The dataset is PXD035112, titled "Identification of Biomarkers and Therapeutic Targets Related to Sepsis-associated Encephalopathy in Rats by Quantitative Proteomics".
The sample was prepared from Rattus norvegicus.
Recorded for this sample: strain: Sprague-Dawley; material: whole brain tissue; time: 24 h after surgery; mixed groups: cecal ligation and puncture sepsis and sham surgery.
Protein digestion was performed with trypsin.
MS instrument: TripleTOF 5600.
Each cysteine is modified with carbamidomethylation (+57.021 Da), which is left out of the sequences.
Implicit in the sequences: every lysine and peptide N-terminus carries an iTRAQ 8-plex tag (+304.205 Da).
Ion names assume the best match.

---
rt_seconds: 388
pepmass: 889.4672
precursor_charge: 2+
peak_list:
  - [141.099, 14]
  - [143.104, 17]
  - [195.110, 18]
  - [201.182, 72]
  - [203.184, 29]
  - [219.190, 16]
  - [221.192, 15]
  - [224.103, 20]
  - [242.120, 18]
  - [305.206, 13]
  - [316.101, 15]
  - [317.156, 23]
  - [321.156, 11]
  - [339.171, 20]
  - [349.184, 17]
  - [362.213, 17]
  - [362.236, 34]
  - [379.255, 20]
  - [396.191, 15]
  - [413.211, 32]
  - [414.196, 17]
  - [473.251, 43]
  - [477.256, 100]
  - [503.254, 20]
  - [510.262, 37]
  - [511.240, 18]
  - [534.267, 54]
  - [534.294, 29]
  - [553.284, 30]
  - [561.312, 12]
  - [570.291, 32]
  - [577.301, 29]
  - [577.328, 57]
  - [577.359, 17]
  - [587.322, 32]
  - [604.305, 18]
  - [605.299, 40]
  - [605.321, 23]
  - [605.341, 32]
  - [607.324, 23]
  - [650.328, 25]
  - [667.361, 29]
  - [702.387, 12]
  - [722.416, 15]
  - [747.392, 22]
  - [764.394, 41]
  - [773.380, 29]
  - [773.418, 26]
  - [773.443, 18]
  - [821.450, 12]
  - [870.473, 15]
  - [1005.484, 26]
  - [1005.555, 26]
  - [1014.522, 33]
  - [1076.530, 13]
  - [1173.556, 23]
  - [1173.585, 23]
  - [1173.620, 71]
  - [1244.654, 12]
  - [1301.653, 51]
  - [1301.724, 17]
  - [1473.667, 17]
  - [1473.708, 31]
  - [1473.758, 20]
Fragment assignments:
477.256	b(2)
577.328	a(4)
1301.653	y(15)
473.251	y(5)
764.394	y(8)
362.236	b(1)
1014.522	b(9)
570.291	y(6)
553.284	y(6)-NH3
667.361	y(7)
773.418	b(6)
650.328	y(7)-NH3
1173.585	y(13)
605.321	b(4)
747.392	y(8)-NH3
503.254	y(11) 2+
396.191	int. PPGSG
870.473	b(7)
1076.530	y(12)
1244.654	y(14)
Candidate: GDGAPAPSGPPPPGSGR
Match confidence: 99%
Modified residues: only the fixed ones
Mass error: +7.7 ppm
Protein match: Receptor expression-enhancing protein (Reep1, A0A8I6AG42)
Residues: 211-227
Order not shown by the fragments: S8-G9, P13-R17